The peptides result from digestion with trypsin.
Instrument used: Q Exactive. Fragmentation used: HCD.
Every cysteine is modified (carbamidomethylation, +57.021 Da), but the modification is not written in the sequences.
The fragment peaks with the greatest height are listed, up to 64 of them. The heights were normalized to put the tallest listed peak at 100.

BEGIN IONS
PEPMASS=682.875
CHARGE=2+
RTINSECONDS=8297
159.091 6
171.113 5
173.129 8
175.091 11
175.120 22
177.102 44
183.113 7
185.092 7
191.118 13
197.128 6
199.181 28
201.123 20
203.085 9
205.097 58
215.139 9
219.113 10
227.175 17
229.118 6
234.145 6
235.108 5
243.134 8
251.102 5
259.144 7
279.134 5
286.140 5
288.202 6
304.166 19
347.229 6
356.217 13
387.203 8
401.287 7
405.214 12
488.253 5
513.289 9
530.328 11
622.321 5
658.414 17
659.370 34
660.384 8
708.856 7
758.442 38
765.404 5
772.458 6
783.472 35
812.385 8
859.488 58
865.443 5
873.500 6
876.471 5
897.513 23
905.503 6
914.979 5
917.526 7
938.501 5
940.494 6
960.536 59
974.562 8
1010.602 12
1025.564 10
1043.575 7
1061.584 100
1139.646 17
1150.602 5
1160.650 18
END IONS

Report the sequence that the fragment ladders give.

The precursor has m/z 682.875 and charge 2+, which gives a neutral mass of 1363.735 Da.

The y series goes from the C-terminus, and its starting value is water plus a proton (19.018):
y1 175.120: +156.102 = R
y2 288.202: +113.082 = L/I
y3 401.287: +113.085 = L/I
y4 530.328: +129.041 = E
y5 659.370: +129.042 = E
y6 758.442: +99.072 = V
y7 859.488: +101.046 = T
y8 960.536: +101.048 = T
y9 1061.584: +101.048 = T
y10 1160.650: +99.066 = V
MH+ exceeds the last y ion by 204.09, corresponding to perhaps F + G (order unknown)

b ladder from the N-terminus, baseline proton = 1.007:
b2 205.097: +204.090 = perhaps F + G (order unknown)
b3 304.166: +99.069 = V
b4 405.214: +101.048 = T

Putting the steps together: [204.090]VTTTVEELLR. This is not a full sequence. Any L could be I.

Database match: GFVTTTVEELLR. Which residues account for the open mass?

204.090 Da is GF, whose residues add up to 204.090.
The peptide's calculated mass is 1363.735 Da.

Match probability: 99%
Fragment annotation: 1061.584 [y_9] | 960.536 [y_8] | 859.488 [y_7] | 205.097 [b_2] | 177.102 [a_2] | 758.442 [y_6] | 659.370 [y_5] | 199.181 [LL-CO internal] | 175.120 [y_1] | 201.123 [VT internal] | 304.166 [b_3] | 1160.650 [y_10] | 227.175 [LL internal] | 356.217 [ELL internal] | 405.214 [b_4] | 530.328 [y_4] | 215.139 [EL-CO internal] | 173.129 [VT-CO internal] | 387.203 [b_4-H2O] | 243.134 [EL internal] | 183.113 [VT-H2O internal] | 1043.575 [y_9-H2O] | 401.287 [y_3] | 288.202 [y_2] | 229.118 [VE internal] | 488.253 [b_5-H2O]